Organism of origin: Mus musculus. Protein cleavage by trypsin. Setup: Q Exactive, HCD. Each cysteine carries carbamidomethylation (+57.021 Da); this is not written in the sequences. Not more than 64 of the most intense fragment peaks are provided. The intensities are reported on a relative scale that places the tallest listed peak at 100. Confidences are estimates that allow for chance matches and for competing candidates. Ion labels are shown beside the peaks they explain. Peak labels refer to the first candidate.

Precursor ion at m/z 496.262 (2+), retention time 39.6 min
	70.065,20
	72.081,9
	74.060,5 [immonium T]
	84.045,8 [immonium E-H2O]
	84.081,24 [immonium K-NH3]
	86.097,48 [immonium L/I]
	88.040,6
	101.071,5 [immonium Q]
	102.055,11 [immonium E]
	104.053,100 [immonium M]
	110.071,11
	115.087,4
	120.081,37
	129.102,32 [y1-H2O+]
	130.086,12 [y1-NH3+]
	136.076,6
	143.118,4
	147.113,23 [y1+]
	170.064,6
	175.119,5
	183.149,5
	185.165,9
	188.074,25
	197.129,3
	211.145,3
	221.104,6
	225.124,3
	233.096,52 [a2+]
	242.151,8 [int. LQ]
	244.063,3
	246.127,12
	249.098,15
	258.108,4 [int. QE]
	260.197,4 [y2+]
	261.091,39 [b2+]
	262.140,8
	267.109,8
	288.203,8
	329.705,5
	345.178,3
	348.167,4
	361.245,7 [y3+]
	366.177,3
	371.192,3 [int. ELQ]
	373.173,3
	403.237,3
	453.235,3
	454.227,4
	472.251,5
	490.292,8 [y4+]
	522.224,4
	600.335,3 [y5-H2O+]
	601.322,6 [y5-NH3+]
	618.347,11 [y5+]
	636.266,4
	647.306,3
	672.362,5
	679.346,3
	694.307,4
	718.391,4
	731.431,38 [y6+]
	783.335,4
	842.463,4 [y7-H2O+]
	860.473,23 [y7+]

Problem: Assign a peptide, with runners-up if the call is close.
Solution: MELQETIK - 0.99
Looks chimeric with: EHVKPLFNMEDK (3+), giving y2+ 262.140, b2+ 267.109, b3+ 366.177, y4+ 522.224, y5+ 636.266, y6+ 783.335